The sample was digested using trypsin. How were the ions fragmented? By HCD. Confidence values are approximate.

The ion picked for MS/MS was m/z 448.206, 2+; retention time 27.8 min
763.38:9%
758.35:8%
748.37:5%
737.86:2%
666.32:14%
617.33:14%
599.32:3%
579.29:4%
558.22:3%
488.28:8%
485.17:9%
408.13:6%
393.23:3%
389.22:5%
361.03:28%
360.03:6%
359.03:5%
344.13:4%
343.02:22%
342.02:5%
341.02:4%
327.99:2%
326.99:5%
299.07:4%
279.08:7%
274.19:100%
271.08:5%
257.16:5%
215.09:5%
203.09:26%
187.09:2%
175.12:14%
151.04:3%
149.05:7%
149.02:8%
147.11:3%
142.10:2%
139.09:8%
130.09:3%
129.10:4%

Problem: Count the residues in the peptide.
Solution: Peptide length = 7 residues.

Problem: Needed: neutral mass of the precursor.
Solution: 894.397 Da, from (m/z − 1.00728) × 2.

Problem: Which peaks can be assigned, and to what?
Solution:
* 175.12 = y(1) +R
* 274.19 = y(2) +V
* 389.22 = y(3) +D
* 488.28 = y(4) +V
* 617.33 = y(5) +E
* 748.37 = y(6) +M
* 279.08 = b(2) +M(ox)M
* 408.13 = b(3) +E
* 257.16 = y(2)-17
* 599.32 = y(5)-18
* 215.09 = b(2)-64
* 344.13 = b(3)-64
* 558.22 = b(5)-64

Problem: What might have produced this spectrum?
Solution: M(ox)MEVDVR 0.95